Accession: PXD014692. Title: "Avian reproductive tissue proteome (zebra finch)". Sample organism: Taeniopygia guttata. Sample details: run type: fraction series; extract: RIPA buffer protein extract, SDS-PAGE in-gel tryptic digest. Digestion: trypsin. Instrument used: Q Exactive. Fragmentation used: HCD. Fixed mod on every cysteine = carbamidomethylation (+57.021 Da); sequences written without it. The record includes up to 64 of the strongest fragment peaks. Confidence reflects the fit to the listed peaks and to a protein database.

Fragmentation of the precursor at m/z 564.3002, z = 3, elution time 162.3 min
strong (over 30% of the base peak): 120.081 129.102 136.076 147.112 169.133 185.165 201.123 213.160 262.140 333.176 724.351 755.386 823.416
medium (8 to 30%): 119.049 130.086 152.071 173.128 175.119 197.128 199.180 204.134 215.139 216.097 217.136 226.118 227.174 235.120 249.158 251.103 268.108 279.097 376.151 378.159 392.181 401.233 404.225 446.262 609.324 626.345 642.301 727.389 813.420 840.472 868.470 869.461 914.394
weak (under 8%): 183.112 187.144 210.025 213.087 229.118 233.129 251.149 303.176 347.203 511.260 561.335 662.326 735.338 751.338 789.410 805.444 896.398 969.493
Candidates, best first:
  LMRPQEIVDYIADK (near certain)
Molecular formula: C75H123N19O23S
Explained intensity: 62%
Bonds covered: 11 of 13
Protein match: Acyl carrier protein (NDUFAB1, B5G0K6)
Position in protein: 126-139
Observed mass: 1689.879 Da
Ion assignments: y1-H2O+ at 129.102; y1-NH3+ at 130.086; imm(Y) at 136.076; y1+ at 147.112; IV-CO internal at 185.165; IV internal at 213.160; a2+ at 217.136; PQ internal at 226.118; DY-CO internal at 251.103; y2+ at 262.140; DY internal at 279.097; y3+ at 333.176; DYI internal at 392.181; b3+ at 401.233; y4+ at 446.262; RPQE internal at 511.260; y5+ at 609.324; b5+ at 626.345; y6+ at 724.351; a6+ at 727.389; b6+ at 755.386; y13++ at 789.410; y7+ at 823.416; a7+ at 840.472; b7+ at 868.470